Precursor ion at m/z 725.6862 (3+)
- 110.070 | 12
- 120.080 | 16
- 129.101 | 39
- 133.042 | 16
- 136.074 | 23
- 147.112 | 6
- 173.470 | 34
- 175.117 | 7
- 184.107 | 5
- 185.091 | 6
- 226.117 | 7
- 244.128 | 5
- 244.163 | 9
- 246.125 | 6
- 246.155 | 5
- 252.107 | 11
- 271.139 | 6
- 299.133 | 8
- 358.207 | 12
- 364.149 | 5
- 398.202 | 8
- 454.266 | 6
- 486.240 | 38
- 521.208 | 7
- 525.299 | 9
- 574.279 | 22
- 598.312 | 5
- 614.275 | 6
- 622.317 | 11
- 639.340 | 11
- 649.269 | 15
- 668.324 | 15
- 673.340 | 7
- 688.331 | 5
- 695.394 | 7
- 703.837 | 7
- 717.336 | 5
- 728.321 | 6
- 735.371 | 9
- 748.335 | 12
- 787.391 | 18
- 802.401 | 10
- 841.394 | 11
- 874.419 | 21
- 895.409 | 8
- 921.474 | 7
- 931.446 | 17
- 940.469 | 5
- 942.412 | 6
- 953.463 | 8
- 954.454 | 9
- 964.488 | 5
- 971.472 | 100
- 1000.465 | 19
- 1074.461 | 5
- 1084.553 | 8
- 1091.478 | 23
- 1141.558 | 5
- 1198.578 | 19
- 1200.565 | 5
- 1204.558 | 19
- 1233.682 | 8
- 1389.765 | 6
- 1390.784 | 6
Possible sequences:
#1 KDPLANYEC[+57.0215]LPSNVTDNPK: 99%
Chemical formula: C93H147N25O33S | Monoisotopic mass: 2174.0314 Da | Mass error: +2.5 ppm | Share of listed intensity explained: 61% | Measured neutral mass: 2174.037 Da | Order taken from the database: K1-D2, P3-L4, T15-D16
Explained peaks: 147.112 -> y1, 244.163 -> y2, 358.207 -> y3, 574.279 -> y5, 673.340 -> y6, 787.391 -> y7, 874.419 -> y8, 971.472 -> y9, 486.240 -> y9^2, 1084.553 -> y10, 244.128 -> b2, 454.266 -> b4, 525.299 -> b5, 639.340 -> b6, 802.401 -> b7, 931.446 -> b8, 1091.478 -> b9, 1204.558 -> b10, 129.101 -> y1-H2O, 953.463 -> y9-H2O, 954.454 -> y9-NH3, 226.117 -> b2-H2O, 622.317 -> b6-NH3, 185.091 -> int PS, 299.133 -> int PSN, 398.202 -> int PSNV, 614.275 -> int PSNVTD, 133.042 -> imm. C(cam), 136.074 -> imm. Y

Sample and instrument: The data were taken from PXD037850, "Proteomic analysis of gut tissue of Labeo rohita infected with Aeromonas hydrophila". The sample material stems from Labeo rohita. Experimental condition: material: intestine tissue; treatment: vehicle (PBS injection); time: 48 hours post infection. Protease: trypsin. The peptide ions were fragmented by HCD; the mass spectrometer was Orbitrap Fusion.